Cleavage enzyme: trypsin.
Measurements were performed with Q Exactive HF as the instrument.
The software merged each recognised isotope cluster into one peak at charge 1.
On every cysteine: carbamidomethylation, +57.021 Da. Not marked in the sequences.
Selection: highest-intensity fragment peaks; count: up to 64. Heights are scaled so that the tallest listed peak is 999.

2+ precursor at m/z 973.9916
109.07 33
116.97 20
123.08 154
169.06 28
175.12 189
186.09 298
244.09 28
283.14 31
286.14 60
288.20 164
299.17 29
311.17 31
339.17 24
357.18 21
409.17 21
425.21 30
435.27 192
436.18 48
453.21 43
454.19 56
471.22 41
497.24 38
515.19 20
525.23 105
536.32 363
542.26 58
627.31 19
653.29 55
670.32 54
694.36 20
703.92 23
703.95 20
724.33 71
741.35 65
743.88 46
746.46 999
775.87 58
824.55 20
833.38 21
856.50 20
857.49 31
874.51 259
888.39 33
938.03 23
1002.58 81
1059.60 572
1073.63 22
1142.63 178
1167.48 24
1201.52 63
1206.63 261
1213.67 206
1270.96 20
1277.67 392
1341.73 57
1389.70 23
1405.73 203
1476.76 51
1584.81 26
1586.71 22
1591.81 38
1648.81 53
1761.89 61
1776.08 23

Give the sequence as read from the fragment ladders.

The precursor's neutral mass is 1945.969 Da, given m/z 973.9916 and charge 2+.

Series: y; read from: C-terminus; start: water plus a proton (19.018):
y1 175.12: +156.10 = R
y2 288.20: +113.08 = L/I
y3 435.27: +147.07 = F
y4 536.32: +101.05 = T
y6 746.46: +210.14 = possibly L/I + P (order not shown)
y7 874.51: +128.05 = Q
y8 1002.58: +128.07 = Q
y9 1059.60: +57.02 = G
y10 1206.63: +147.03 = M(+15.99)
y11 1277.67: +71.04 = A
y12 1405.73: +128.06 = Q
y13 1476.76: +71.03 = A
y15 1648.81: +172.05 = possibly D + G (order not shown)
y16 1761.89: +113.08 = L/I
Last y ion to MH+: 185.09 = possibly A + N, or G + Q (order not shown)

Reading from the N-terminal end, the b series starts at a proton (1.007):
b2 186.09: +185.08 = possibly A + N, or G + Q (order not shown)
b3 299.17: +113.08 = L/I
b5 471.22: +172.05 = possibly D + G (order not shown)
b6 542.26: +71.04 = A
b7 670.32: +128.06 = Q
b8 741.35: +71.03 = A
b9 888.39: +147.04 = M(+15.99)
b? 1201.52: +313.13 = an open gap

Result: [185.08]L[172.05]AQAM(ox)GQQ[210.14]TFLR, incomplete where a mass is shown. Any L could be I.

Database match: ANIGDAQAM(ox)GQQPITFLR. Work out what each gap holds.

Gap 185.08 -> AN (185.080)
Gap 172.05 -> GD (172.048)
Gap 210.14 -> PI (210.137)
The peptide's calculated mass is 1945.968 Da.

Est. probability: 99%
Fragment annotation: 169.06 b2-17, 175.12 y1, 186.09 b2, 244.09 internal GDA, 286.14 internal IGD, 288.20 y2, 299.17 b3, 339.17 b4-17, 357.18 internal IGDA, 435.27 y3, 453.21 b5-18, 454.19 b5-17, 471.22 b5, 525.23 b6-17, 536.32 y4, 542.26 b6, 653.29 b7-17, 670.32 b7, 694.36 y12-18(2+), 724.33 b8-17, 741.35 b8, 746.46 y6, 856.50 y7-18, 857.49 y7-17, 874.51 y7, 888.39 b9, 1002.58 y8, 1059.60 y9, 1142.63 y10-64, 1201.52 b12, 1206.63 y10, 1213.67 y11-64, 1277.67 y11, 1341.73 y12-64, 1405.73 y12, 1476.76 y13, 1584.81 y15-64, 1648.81 y15, 1761.89 y16